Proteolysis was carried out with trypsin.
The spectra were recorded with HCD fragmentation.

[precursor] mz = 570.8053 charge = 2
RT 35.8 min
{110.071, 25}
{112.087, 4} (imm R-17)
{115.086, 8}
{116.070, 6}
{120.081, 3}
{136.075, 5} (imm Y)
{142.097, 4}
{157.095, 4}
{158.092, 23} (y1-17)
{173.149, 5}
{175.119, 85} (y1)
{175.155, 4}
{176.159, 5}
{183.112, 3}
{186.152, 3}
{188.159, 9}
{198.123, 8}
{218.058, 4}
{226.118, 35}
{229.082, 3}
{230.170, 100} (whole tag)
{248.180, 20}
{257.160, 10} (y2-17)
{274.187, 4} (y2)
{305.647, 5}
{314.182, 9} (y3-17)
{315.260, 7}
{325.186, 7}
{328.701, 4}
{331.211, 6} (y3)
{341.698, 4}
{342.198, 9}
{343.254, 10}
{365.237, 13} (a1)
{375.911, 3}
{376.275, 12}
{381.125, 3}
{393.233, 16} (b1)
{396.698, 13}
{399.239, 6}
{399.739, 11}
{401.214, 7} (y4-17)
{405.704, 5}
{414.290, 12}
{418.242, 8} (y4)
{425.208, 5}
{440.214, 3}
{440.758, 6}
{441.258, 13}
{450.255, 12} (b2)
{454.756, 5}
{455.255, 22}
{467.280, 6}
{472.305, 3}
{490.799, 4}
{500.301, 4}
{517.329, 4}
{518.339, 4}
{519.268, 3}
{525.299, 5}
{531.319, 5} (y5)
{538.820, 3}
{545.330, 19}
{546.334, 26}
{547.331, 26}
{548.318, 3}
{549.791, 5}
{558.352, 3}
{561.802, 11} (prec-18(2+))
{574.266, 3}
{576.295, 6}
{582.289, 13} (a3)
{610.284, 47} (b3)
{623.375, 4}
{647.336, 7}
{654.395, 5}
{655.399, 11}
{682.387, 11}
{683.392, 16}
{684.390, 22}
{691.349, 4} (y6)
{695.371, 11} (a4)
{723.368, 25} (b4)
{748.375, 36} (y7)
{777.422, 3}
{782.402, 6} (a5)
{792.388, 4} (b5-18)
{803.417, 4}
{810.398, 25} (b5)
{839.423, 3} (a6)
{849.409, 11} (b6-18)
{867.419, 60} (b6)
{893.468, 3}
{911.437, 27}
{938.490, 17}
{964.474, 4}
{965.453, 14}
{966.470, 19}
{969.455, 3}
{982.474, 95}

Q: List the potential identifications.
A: (+229.16)-YGC(+57.02)LSGVR
Confidence: 99%

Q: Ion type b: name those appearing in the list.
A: b1, b2, b3, b4, b5 and b6.